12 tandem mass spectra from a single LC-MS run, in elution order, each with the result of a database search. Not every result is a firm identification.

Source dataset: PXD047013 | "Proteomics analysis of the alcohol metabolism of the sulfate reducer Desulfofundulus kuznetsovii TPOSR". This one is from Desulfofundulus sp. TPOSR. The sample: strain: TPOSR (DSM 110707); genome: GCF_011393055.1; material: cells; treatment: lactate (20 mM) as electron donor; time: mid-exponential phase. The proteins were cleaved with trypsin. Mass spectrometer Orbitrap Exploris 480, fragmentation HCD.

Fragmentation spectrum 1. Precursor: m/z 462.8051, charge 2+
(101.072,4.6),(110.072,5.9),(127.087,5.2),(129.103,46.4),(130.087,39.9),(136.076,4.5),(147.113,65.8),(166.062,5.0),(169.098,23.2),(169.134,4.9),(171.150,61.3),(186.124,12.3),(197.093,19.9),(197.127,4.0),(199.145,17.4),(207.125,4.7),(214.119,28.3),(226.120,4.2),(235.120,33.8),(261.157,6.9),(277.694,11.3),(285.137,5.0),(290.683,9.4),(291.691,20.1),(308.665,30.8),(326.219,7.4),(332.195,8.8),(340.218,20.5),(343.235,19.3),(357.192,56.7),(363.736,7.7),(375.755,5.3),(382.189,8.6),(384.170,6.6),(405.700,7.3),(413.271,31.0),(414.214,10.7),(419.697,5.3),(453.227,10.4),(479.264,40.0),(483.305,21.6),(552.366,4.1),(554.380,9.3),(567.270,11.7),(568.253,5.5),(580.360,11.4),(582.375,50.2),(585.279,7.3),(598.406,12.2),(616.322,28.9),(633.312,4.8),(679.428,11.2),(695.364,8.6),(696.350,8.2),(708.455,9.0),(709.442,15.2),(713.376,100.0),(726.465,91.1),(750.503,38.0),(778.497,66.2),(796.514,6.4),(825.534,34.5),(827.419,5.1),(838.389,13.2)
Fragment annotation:
* 147.113 = y1
* 343.235 = y3
* 598.406 = y5
* 726.465 = y6
* 363.736 = y6 2+
* 825.534 = y7
* 413.271 = y7 2+
* 199.145 = b2
* 483.305 = b4
* 582.375 = b5
* 291.691 = b5 2+
* 679.428 = b6
* 340.218 = b6 2+
* 778.497 = b7
* 129.103 = y1-H2O
* 130.087 = y1-NH3
* 709.442 = y6-NH3
* 171.150 = a2
* 554.380 = a5
* 750.503 = a7
* 169.134 = int. VP-CO
* 197.127 = int. VP
* 101.072 = imm. Q
Potential peptides:
1. VVQRVPVK (very likely, 95%)
Error: +4.3 ppm
Intensity explained: 54%
Cleavages seen: 7 of 7

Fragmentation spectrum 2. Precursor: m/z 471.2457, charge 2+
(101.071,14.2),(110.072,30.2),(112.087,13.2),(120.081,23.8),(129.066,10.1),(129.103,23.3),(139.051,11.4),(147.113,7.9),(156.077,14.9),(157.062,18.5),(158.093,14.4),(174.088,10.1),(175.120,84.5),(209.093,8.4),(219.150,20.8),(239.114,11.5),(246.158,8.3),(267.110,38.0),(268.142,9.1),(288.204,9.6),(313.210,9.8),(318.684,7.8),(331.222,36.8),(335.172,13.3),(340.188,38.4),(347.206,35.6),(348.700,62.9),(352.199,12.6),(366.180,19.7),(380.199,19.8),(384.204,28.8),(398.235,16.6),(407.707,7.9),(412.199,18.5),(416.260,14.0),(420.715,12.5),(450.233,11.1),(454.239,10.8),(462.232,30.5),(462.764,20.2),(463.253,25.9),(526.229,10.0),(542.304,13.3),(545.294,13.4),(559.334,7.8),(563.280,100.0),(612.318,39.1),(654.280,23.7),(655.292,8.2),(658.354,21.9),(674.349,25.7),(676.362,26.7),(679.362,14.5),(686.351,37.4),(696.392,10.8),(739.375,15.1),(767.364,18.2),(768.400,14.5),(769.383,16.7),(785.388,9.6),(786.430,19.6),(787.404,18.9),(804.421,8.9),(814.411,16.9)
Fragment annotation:
* 175.120 = y1
* 288.204 = y2
* 416.260 = y3
* 545.294 = y4
* 674.349 = y5
* 268.142 = b2
* 526.229 = b4
* 654.280 = b5
* 767.364 = b6
* 158.093 = y1-NH3
* 739.375 = a6
* 462.232 = p-H2O 2+
* 101.071 = imm. Q
* 112.087 = imm. R-NH3
Potential peptides:
1. [Gln->pyro-Glu]-QREEQLR (likely, 75%)

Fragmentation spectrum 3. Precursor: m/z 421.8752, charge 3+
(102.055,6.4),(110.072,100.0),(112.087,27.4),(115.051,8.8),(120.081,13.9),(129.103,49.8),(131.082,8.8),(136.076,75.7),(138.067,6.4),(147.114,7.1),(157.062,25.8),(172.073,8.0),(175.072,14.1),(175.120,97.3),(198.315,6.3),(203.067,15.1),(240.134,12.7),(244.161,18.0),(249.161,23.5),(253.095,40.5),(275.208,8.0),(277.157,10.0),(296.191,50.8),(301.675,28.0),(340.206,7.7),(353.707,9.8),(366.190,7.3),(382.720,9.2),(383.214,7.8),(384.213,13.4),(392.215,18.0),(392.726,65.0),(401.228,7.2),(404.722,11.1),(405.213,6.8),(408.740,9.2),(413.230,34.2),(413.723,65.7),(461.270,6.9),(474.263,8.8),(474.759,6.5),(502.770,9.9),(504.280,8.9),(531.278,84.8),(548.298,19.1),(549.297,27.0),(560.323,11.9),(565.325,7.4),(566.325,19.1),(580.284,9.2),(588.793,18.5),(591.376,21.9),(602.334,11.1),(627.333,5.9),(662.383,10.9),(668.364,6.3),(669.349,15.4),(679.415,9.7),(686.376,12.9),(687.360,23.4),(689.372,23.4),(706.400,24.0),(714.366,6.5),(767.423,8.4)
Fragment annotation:
* 175.120 = y1
* 392.726 = y7 2+
* 474.263 = y8 2+
* 502.770 = y9 2+
* 531.278 = y10 2+
* 588.793 = y11 2+
* 203.067 = b2
* 767.423 = y7-NH3
* 384.213 = y7-NH3 2+
* 580.284 = y11-NH3 2+
* 175.072 = a2
* 102.055 = imm. E
* 112.087 = imm. R-NH3
* 136.076 = imm. Y
Potential peptides:
1. SDGGYPGAERVR (very likely, 90%)
Error: +2.7 ppm
Intensity explained: 34%
Cleavages seen: 6 of 11

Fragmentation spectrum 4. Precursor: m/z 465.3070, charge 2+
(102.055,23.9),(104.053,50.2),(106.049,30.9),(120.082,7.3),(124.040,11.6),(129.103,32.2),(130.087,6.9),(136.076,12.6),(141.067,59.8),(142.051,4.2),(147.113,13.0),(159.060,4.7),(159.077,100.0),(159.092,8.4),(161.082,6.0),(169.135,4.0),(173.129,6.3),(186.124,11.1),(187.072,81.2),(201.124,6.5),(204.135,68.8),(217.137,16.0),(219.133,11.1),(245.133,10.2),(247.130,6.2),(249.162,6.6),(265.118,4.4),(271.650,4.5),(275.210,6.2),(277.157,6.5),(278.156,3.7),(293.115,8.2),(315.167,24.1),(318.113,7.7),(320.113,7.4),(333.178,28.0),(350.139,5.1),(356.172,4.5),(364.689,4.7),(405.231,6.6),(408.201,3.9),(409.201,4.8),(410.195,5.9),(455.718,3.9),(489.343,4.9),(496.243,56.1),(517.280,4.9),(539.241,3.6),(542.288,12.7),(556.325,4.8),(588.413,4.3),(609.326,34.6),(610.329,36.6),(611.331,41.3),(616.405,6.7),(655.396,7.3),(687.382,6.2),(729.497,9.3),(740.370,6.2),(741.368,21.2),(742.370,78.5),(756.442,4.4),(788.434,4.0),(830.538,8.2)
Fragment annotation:
* 147.113 = y1
* 275.210 = y2
* 616.405 = y5
* 729.497 = y6
* 830.538 = y7
* 201.124 = b2
* 556.325 = b5
* 655.396 = b6
* 129.103 = y1-H2O
* 130.087 = y1-NH3
* 173.129 = a2
* 102.055 = imm. E
Potential peptides:
1. VTLLEVKK (likely, 80%)

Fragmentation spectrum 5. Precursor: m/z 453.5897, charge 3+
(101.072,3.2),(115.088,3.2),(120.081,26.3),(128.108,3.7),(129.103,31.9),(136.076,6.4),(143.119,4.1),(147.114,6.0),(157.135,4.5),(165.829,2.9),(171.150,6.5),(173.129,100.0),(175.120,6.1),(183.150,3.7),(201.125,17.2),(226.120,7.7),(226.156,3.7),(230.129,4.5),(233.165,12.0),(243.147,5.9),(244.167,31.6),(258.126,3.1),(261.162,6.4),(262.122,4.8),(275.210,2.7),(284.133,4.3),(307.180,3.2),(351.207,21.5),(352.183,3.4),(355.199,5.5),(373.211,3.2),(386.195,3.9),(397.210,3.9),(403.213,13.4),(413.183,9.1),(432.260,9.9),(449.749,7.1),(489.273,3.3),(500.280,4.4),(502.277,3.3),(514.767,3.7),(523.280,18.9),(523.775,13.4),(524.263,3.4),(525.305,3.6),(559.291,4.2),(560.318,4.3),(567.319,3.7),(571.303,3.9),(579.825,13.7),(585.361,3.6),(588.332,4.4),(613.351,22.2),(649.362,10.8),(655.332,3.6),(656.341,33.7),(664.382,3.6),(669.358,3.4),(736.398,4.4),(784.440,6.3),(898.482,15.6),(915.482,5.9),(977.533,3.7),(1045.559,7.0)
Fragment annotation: no ion series assigned
Potential peptides: no confident match

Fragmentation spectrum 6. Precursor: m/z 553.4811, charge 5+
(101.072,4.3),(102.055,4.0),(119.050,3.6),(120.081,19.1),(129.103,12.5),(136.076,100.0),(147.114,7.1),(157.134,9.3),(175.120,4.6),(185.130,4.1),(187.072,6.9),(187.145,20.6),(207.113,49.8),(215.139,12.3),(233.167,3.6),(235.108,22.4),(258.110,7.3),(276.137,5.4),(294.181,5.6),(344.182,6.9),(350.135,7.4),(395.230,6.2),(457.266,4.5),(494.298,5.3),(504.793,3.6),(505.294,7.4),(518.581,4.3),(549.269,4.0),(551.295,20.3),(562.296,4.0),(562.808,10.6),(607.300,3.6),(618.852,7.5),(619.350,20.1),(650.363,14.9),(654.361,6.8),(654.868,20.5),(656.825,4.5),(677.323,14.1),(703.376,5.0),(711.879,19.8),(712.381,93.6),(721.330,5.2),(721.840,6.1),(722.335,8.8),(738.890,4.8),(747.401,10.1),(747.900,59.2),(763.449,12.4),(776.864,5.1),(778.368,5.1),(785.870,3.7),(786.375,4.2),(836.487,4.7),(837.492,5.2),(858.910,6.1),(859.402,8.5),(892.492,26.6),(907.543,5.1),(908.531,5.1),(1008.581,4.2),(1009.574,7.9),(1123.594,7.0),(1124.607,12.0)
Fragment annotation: no ion series assigned
Potential peptides: not identified
A peptide near this m/z would explain some peaks: YADALDTADKVVTFK (3+, m/z 552.96): y1 147.114, b2 235.108, y2 294.181, b3 350.135, y3 395.230, y4 494.298, y7 836.487, y10 1123.594

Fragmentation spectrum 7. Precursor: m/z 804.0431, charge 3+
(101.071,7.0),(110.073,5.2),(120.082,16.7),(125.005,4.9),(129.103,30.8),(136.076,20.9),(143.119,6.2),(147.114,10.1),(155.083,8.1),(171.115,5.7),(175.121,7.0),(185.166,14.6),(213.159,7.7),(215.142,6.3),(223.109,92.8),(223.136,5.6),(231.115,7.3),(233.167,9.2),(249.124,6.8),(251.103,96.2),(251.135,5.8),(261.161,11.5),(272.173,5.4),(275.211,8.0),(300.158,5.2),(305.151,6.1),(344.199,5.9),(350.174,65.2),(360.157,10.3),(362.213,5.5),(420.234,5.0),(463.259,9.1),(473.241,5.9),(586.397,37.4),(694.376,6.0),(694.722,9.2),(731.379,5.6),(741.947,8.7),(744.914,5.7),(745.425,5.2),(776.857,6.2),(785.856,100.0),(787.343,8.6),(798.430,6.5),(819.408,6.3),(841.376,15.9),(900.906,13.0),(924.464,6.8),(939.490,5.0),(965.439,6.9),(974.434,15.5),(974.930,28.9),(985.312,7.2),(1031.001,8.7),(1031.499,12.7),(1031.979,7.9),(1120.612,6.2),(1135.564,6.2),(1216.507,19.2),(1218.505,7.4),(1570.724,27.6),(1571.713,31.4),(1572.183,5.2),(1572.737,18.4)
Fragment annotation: no ion series assigned
Potential peptides: not identified

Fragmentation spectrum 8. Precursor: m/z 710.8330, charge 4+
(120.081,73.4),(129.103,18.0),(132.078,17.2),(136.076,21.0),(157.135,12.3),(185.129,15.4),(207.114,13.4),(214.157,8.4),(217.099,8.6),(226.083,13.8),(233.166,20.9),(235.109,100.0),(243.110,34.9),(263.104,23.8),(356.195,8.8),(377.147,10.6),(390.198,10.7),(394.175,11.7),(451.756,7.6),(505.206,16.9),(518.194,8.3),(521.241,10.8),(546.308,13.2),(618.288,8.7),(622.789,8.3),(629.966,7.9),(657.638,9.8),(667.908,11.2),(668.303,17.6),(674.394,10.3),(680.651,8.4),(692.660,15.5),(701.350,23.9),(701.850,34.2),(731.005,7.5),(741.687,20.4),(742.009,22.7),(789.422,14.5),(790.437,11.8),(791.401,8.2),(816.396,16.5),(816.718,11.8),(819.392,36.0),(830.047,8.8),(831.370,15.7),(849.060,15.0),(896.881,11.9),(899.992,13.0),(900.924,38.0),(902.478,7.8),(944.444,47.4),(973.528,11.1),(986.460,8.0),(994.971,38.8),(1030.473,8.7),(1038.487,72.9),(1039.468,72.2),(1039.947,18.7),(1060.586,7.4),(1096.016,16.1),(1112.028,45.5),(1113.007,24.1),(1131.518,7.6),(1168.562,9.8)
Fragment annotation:
* 390.198 = y3
* 1038.487 = y17 2+
* 692.660 = y17 3+
* 1112.028 = y18 2+
* 741.687 = y18 3+
* 1168.562 = y19 2+
* 263.104 = b2
* 377.147 = b3
* 505.206 = b4
* 618.288 = b5
* 129.103 = y1-H2O
* 235.109 = a2
* 356.195 = int. NQL
* 120.081 = imm. F
* 136.076 = imm. Y
Potential peptides:
1. DFNQLFATSYGVIRDEHYFM[Oxidation]NEK (toss-up, 55%)
2. DFNQLFATSYGVIRDEH[Oxidation]YFMNEK (long shot, 30%)
Localization is not certain.

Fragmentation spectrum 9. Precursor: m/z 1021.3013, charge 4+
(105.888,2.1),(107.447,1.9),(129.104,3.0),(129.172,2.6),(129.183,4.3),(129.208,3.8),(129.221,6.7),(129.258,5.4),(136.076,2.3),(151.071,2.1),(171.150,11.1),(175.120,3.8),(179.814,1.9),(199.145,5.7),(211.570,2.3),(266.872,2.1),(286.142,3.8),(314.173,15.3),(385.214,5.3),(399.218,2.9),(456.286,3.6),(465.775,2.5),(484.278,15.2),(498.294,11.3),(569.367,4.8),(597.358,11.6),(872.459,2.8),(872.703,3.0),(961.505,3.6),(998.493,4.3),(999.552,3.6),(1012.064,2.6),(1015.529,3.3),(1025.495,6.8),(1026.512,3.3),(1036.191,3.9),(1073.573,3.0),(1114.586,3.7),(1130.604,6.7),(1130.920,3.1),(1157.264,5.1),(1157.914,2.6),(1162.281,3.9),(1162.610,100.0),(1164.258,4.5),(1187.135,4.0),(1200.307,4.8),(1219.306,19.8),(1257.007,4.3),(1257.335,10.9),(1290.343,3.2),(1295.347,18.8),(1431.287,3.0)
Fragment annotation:
* 175.120 = y1
* 999.552 = y9
* 1114.586 = y10
* 1025.495 = y18 2+
* 1162.610 = y31 3+
* 1200.307 = y32 3+
* 1219.306 = y33 3+
* 1257.007 = y34 3+
* 1295.347 = y35 3+
* 199.145 = b2
* 314.173 = b3
* 484.278 = b5
* 597.358 = b6
* 171.150 = a2
* 456.286 = a5
* 569.367 = a6
* 286.142 = int. DLG
* 136.076 = imm. Y
* 1257.335 = y34 3+ M+1
Potential peptides:
1. VVDLGIPGILLFGIPREKDETAREAYDDEGIVQQAVR (very likely, 90%)
Error: +6.8 ppm
Intensity explained: 66%
Cleavages seen: 9 of 36

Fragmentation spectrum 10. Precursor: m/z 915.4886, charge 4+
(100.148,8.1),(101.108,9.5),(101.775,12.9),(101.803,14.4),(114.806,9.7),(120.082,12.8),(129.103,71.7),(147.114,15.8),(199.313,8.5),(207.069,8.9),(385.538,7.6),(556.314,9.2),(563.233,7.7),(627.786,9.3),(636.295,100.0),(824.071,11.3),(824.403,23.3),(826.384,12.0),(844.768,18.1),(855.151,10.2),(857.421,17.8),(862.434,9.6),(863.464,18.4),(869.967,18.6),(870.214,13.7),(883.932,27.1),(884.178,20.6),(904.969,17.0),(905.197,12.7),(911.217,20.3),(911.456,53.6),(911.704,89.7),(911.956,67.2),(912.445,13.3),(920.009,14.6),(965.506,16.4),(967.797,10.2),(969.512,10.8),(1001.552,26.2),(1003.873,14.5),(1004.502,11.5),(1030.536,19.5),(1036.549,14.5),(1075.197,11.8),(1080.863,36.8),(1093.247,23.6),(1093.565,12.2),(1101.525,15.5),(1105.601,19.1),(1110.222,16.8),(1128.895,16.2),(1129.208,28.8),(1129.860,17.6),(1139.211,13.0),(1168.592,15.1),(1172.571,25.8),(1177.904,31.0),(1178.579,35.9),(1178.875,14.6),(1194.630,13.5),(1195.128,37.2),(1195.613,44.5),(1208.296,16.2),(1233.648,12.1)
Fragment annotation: no ion series assigned
Potential peptides: unidentified

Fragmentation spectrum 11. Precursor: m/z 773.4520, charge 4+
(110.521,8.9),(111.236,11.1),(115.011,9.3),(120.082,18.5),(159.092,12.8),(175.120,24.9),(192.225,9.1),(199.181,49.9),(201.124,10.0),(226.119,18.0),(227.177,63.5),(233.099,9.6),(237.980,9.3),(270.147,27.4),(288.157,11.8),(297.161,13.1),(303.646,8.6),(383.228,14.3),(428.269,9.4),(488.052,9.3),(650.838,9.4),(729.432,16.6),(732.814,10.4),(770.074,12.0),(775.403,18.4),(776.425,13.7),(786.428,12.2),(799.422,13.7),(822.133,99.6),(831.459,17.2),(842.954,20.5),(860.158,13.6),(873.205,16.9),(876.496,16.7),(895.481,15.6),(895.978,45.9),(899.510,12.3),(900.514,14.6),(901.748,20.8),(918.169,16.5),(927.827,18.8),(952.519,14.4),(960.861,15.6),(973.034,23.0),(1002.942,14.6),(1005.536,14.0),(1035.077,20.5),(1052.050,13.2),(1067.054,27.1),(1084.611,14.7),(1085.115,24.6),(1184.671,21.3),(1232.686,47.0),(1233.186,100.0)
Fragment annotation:
* 175.120 = y1
* 729.432 = y7
* 876.496 = y8
* 1005.536 = y9
* 1035.077 = y19 2+
* 1084.611 = y20 2+
* 1232.686 = y24 2+
* 822.133 = y24 3+
* 227.177 = b2
* 199.181 = a2
* 226.119 = int. PGA
* 270.147 = int. LSS-H2O
* 288.157 = int. LSS
* 120.082 = imm. F
* 1085.115 = y20 2+ M+1
* 1233.186 = y24 2+ M+1
Potential peptides:
1. ILLSSLPGAAVTSVKIEGVLHEFSTIPGVR (very likely, 90%)
Error: +9.7 ppm
Intensity explained: 50%
Cleavages seen: 8 of 29

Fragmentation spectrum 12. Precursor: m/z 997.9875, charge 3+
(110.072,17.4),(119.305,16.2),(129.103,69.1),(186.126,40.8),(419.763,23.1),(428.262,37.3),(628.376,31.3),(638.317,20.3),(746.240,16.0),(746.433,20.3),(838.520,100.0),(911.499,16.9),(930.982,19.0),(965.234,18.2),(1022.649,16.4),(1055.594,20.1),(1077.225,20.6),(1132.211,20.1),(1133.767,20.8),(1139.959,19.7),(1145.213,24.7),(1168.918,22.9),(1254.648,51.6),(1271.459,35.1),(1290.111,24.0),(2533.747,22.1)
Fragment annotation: no ion series assigned
Potential peptides: no reliable match